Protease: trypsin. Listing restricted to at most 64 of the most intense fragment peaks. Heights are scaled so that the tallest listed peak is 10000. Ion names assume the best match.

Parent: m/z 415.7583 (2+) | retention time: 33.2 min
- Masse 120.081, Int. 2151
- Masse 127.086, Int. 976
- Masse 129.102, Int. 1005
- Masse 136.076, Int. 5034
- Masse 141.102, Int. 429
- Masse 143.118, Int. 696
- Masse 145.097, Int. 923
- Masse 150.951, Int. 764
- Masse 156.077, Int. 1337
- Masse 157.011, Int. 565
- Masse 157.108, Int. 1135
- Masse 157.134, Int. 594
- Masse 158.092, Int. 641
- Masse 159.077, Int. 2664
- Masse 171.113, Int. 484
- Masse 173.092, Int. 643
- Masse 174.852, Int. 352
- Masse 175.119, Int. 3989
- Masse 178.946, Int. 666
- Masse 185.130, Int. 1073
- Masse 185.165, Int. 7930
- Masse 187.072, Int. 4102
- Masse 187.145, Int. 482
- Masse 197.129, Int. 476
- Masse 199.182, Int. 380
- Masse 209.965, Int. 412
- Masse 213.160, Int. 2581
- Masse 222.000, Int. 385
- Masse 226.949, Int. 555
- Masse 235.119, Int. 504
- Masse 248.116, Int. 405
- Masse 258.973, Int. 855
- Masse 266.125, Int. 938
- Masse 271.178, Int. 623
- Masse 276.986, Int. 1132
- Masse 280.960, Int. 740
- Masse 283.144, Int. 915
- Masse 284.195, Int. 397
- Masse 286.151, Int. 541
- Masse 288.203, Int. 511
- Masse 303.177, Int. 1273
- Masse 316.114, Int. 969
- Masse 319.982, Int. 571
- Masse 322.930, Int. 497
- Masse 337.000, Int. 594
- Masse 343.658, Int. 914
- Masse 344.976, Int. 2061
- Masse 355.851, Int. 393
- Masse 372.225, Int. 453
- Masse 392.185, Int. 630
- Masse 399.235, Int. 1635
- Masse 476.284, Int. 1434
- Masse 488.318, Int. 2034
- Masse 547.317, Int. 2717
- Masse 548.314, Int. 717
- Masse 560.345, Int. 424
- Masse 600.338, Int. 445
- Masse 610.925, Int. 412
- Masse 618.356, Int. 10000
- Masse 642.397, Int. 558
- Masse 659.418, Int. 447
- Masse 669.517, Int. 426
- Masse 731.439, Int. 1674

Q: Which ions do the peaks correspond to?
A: y1 175.119, y2 288.203, y4 476.284, y5 547.317, y6 618.356, y7 731.439, b2 213.160, b3 284.195, y1-18 157.108, y1-17 158.092, y2-17 271.178, y3-17 372.225, y6-18 600.338, a2 185.165, int. LA-28 157.134, int. AS 159.077, int. LA 185.130

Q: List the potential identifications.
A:
#1 VLAASTLR - very high, 99%